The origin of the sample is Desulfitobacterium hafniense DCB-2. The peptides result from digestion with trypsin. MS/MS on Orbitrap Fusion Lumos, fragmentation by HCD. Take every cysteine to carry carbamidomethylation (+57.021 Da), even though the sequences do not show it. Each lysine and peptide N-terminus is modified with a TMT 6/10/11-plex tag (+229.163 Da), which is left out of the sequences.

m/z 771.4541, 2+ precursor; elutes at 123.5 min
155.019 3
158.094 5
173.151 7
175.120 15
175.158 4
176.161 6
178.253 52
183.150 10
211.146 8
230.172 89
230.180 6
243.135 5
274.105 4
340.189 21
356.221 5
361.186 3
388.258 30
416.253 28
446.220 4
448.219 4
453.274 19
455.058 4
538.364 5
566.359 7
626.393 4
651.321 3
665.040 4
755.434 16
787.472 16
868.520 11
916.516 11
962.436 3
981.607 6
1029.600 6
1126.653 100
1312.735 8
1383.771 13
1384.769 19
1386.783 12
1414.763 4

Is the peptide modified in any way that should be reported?
None.

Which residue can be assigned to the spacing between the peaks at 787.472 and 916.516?
The interval measures 129.044 and matches glutamate (E), residue mass 129.043.

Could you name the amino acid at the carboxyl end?
Arginine, i.e. R.

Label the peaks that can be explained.
y1-NH3 = 158.094, y1 = 175.120, int(PI-CO) = 183.150, int(PI) = 211.146, intact tag = 230.172, int(IE) = 243.135, int(SGE) = 274.105, int(PIE) = 340.189, int(IEI) = 356.221, y3 = 361.186, a1 = 388.258, b1 = 416.253, y4 = 448.219, int(PIEI) = 453.274, int(PIEIL) = 566.359, b3 = 626.393, b4 = 755.434, y7 = 787.472, b5 = 868.520, y8 = 916.516, b6 = 981.607, y9 = 1029.600, y10 = 1126.653

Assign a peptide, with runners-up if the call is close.
1. WPIEILLSGER (99%)